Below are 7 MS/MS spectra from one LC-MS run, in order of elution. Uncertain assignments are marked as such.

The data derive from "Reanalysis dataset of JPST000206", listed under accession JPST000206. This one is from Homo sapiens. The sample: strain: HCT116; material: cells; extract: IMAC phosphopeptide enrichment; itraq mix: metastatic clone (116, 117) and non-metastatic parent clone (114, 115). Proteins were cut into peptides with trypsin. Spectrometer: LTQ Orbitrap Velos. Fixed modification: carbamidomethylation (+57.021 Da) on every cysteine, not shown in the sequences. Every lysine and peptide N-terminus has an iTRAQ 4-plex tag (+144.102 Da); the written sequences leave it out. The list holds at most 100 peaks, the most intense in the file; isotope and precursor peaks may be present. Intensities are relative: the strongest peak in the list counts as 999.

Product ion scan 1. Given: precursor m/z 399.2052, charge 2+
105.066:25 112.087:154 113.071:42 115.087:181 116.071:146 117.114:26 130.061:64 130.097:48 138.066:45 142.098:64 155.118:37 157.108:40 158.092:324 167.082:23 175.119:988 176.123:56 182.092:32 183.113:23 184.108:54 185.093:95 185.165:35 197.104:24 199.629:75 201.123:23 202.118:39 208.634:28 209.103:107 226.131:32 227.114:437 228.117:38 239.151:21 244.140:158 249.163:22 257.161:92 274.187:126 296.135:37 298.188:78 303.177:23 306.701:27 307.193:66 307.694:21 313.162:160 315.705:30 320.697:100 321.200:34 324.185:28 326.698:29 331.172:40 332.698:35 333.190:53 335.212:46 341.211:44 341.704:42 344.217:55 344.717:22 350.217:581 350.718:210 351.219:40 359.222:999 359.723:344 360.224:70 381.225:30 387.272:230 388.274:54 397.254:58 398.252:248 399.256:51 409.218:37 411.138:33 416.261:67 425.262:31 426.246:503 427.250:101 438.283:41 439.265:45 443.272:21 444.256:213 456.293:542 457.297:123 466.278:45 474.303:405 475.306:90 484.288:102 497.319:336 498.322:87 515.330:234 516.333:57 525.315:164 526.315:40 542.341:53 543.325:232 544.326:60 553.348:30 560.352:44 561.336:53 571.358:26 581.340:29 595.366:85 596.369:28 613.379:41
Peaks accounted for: -
First choice: no confident match
Observed mass: 796.396 Da

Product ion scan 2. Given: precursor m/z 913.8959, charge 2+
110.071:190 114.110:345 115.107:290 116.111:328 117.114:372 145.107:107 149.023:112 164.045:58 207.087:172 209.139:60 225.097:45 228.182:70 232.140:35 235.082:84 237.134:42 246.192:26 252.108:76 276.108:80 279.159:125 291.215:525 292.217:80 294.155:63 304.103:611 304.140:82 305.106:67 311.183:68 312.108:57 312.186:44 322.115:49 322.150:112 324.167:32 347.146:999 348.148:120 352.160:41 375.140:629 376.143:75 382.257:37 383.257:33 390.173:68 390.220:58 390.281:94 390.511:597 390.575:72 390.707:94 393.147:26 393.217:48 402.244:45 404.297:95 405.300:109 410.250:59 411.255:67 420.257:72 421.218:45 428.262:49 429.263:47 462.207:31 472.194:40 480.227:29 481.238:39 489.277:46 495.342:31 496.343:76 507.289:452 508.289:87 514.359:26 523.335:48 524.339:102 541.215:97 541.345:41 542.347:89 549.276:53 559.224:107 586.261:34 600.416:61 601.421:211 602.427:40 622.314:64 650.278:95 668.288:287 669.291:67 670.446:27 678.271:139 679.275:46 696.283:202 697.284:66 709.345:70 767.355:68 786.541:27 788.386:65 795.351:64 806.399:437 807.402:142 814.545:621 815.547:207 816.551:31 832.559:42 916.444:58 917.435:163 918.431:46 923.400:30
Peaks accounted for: -
First choice: unknown
Observed mass: 1825.777 Da

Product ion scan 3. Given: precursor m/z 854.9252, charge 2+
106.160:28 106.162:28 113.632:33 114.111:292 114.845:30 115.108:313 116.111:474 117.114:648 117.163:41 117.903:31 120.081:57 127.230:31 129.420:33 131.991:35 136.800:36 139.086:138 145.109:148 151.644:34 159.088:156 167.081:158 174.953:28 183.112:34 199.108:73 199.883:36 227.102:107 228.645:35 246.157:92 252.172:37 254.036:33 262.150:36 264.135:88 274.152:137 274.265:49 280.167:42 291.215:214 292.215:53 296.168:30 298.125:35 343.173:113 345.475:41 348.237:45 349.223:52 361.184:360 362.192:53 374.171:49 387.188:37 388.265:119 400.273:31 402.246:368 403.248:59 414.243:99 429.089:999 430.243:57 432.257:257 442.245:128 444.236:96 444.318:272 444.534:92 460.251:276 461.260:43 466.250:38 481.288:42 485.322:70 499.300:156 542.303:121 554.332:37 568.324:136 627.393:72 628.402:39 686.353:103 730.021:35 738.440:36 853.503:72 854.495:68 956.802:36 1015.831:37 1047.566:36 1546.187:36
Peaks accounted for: -
First choice: none found
Observed mass: 1707.836 Da

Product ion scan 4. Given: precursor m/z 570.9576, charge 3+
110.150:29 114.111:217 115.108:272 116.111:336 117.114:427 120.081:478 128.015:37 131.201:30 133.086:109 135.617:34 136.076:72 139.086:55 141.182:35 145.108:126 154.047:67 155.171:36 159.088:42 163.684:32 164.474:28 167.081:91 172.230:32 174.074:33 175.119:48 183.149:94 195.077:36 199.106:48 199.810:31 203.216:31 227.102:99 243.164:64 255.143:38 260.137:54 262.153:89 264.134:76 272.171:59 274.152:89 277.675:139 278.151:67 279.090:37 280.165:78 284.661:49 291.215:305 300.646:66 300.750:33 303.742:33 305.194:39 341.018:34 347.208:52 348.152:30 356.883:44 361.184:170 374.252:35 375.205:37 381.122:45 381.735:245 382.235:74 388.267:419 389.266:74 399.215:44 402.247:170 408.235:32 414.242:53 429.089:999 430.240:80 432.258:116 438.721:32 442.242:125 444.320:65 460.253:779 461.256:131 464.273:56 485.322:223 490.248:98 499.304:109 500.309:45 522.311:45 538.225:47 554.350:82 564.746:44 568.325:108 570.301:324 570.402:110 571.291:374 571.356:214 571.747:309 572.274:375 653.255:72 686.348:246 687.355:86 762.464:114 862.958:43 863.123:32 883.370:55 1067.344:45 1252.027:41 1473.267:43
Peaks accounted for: -
First choice: unassigned
Observed mass: 1709.851 Da

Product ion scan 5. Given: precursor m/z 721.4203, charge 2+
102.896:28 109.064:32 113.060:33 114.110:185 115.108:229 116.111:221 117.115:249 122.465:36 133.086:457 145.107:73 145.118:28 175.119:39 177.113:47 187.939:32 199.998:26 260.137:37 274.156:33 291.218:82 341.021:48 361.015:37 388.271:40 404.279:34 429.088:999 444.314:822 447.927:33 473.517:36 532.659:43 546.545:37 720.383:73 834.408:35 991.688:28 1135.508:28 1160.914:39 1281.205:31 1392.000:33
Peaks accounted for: -
First choice: unassigned
Observed mass: 1440.826 Da

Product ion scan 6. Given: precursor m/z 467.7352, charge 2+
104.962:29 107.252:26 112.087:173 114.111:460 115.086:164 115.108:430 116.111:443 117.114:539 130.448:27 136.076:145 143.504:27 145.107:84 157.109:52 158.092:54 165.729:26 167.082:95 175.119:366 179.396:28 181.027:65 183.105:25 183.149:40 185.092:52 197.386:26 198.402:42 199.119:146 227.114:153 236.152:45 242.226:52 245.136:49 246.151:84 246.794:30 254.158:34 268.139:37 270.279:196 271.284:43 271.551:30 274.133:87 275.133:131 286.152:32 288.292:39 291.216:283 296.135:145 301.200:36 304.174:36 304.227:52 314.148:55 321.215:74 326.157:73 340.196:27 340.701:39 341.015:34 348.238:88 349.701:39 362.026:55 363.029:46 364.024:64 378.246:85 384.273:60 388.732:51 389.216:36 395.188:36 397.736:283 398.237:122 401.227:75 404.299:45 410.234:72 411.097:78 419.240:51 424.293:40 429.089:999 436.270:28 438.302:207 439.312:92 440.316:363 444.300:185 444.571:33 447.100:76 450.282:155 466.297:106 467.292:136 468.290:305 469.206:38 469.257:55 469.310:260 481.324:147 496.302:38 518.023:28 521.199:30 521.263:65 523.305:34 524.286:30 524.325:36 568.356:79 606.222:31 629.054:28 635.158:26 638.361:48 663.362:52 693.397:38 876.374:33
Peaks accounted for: -
First choice: unassigned
Observed mass: 933.456 Da

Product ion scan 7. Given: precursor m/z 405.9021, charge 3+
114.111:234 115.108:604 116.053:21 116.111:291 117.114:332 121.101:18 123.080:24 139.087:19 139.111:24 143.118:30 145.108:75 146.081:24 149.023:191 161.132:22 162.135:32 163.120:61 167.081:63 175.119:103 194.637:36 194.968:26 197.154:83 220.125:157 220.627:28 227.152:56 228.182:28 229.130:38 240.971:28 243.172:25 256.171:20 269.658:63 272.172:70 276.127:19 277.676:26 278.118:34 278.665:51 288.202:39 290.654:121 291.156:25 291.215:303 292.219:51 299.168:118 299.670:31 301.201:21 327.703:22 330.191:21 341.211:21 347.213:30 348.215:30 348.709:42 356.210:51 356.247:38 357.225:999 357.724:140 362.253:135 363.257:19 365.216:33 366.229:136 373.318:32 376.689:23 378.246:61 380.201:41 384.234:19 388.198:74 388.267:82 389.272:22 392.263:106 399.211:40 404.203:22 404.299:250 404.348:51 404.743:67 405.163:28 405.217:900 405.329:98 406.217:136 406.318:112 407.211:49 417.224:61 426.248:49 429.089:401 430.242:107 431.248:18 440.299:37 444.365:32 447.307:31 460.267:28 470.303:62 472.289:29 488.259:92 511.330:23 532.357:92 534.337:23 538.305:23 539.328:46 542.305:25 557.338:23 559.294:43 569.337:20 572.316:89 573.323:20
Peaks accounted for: -
First choice: no confident match
Observed mass: 1214.684 Da